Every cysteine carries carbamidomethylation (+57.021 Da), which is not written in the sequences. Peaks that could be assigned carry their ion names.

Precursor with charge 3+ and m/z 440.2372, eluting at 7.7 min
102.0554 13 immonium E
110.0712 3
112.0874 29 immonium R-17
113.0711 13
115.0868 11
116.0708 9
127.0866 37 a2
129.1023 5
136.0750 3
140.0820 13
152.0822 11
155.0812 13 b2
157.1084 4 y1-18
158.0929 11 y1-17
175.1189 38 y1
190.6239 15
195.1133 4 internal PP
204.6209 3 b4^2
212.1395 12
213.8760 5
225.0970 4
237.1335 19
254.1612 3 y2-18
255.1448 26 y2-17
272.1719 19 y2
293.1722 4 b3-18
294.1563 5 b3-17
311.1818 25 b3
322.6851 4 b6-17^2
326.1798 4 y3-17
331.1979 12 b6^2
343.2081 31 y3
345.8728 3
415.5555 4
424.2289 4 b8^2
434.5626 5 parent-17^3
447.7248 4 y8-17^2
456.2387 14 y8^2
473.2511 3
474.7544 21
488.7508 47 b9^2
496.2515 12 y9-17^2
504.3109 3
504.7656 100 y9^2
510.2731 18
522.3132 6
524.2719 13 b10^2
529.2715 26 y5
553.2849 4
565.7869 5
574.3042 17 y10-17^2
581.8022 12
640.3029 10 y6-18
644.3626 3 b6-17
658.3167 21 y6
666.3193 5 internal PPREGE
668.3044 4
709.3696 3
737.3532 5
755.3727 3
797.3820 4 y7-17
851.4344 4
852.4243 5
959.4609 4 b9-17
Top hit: GPRPPREGEAPR, almost certain
Mods: none; Elemental formula: C55H91N21O17; Theoretical neutral mass: 1317.6902 Da; Mass error: -0.3 ppm; Bond coverage: 9 of 11; From protein: Small ribosomal subunit protein bS6 (rpsF, A0A1I7NWH2); Protein positions: 162-173; Precursor neutral mass: 1317.690 Da; Stretches of unproven order: G1-P2, P5-R6

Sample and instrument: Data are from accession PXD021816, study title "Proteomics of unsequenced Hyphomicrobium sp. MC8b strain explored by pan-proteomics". The sample was taken from Hyphomicrobium sp. MC8b. Conditions of this sample: strain: MC8b; material: cells; medium: mineral minimal medium; time: exponential phase; genome: PRJEB40967. Digestion protease: trypsin. Acquired on Q Exactive HF.